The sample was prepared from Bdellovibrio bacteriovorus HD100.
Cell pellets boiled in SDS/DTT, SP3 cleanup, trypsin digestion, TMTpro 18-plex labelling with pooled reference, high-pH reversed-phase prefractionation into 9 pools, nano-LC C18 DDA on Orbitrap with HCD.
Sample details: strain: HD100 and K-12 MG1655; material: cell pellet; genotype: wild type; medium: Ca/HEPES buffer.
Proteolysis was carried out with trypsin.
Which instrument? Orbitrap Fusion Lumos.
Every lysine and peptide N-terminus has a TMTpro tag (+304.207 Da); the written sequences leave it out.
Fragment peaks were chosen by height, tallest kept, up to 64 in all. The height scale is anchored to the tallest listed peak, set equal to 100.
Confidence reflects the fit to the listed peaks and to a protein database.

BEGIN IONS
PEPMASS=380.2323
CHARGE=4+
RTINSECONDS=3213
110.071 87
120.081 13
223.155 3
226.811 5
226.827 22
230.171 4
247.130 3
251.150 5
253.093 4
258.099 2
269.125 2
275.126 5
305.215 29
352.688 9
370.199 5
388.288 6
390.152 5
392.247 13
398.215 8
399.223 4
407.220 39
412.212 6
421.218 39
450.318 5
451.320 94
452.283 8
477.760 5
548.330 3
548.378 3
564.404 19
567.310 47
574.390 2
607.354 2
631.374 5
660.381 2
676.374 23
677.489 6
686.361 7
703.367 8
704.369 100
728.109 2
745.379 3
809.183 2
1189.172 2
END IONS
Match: FDHHLLK
Assignment confidence: 0.99
Mass error: -0.7 ppm
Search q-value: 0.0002
Protein match: Multidrug-efflux transporter (Bd2342, Q6MKP6)
Fragment assignments: 704.369: b3+, 451.320: y1+, 110.071: imm. H, 567.310: b2+, 421.218: b4++, 305.215: tag ion, 676.374: a3+, 564.404: y2+, 120.081: imm. F, 352.688: b3++, 452.283: b1+, 686.361: b3-H2O+, 412.212: b4-H2O++, 677.489: y3+, 477.760: b5++, 390.152: int(DHH), 251.150: int(HL), 275.126: int(HH), 253.093: int(DH), 223.155: int(HL-CO), 247.130: int(HH-CO)